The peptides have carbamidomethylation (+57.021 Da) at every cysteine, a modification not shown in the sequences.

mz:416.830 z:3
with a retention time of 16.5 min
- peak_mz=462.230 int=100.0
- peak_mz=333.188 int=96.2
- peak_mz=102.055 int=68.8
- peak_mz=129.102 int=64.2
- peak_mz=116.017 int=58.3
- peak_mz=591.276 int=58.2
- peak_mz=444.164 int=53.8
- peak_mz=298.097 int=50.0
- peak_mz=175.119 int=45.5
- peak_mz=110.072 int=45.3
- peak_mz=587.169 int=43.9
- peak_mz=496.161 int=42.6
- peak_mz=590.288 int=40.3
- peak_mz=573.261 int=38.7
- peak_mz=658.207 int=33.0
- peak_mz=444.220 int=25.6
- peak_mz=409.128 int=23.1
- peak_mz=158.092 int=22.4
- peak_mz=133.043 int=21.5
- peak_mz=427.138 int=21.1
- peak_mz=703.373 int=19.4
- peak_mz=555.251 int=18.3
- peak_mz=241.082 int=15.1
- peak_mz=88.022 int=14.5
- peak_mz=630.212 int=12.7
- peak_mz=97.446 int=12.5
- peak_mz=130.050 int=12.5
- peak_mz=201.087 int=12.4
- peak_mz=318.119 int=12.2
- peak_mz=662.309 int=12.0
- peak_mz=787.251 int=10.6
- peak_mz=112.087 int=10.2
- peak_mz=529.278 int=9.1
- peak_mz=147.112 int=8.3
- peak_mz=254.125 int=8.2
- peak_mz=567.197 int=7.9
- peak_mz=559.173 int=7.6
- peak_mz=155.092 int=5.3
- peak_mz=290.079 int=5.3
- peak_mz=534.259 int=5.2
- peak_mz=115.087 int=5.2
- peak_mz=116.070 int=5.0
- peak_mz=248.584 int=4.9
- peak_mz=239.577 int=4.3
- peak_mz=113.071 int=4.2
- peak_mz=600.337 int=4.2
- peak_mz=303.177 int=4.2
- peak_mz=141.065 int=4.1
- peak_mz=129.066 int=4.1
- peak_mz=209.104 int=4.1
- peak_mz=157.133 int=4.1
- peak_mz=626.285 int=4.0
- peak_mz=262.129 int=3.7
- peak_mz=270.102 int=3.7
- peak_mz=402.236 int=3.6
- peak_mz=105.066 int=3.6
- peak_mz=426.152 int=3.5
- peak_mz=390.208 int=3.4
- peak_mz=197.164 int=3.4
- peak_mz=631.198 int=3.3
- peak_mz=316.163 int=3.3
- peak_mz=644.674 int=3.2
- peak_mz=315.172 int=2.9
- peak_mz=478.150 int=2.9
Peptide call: HCECAEEGTR [99%]
Calculated monoisotopic mass: 1247.4659 Da
Explained intensity: 61%
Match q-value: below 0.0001
From protein: Cullin-associated NEDD8-dissociated protein 1 (Cand1, Q6ZQ38)
Taxon: Mus musculus
Neutral mass: 1247.468 Da
What each peak is:
102.055 → imm. E
110.072 → imm. H
112.087 → imm. R-NH3
133.043 → imm. C(cam)
158.092 → y1-NH3
175.119 → y1
201.087 → AE internal
270.102 → a2
290.079 → CE internal
298.097 → b2
316.163 → y3-NH3
333.188 → y3
409.128 → b3-H2O
427.138 → b3
444.220 → y4-H2O
462.230 → y4
478.150 → b8-H2O²⁺
559.173 → a4
573.261 → y5-H2O
587.169 → b4
591.276 → y5
630.212 → a5
658.207 → b5
662.309 → y6
787.251 → b6

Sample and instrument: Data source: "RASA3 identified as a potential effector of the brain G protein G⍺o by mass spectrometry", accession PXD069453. organism=Mus musculus. The sample: material: whole brain lysate immunoprecipitate; treatment: control IgG IP; extract: gel plug in-gel tryptic digest. Digested with trypsin. Fragmentation was carried out by HCD, with Q Exactive Plus as the instrument.